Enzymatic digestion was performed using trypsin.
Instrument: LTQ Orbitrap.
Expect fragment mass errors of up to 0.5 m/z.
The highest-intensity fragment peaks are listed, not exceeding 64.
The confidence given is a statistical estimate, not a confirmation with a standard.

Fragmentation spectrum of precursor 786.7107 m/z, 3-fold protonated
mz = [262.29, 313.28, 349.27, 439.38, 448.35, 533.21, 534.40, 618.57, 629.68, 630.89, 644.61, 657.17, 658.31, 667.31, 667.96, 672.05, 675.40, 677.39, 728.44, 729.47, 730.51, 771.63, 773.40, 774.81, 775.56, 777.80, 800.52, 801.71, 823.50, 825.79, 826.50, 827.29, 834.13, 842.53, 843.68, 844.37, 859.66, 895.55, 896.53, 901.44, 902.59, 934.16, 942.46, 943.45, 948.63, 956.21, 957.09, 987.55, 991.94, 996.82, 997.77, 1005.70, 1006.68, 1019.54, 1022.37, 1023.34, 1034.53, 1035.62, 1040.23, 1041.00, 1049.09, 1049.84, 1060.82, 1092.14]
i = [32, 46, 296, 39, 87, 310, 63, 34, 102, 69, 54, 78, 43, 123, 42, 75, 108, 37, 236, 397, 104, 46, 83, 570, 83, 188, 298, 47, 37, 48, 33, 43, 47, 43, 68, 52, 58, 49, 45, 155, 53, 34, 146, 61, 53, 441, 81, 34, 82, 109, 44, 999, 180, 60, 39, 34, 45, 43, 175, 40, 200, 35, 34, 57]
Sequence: GPS[Phospho]PGPGGNGGGSQALQALNLVSSR
Certainty: 80%
Competing matches: GPSPGPGGNGGGS[Phospho]QALQALNLVSSR, probability 10%
Measured neutral mass: 2357.110 Da
Identified fragments for the leading candidate: {"y2": 262.29, "y3": 349.27, "y4": 448.35, "b15 2+": 629.68, "y6": 675.40, "a9": 773.40, "y8": 859.66, "y20 2+": 942.46, "b21 2+": 956.21, "y9": 987.55, "b22-H2O 2+": 996.82, "b22 2+": 1005.70, "b23-H2O 2+": 1040.23, "b23 2+": 1049.09}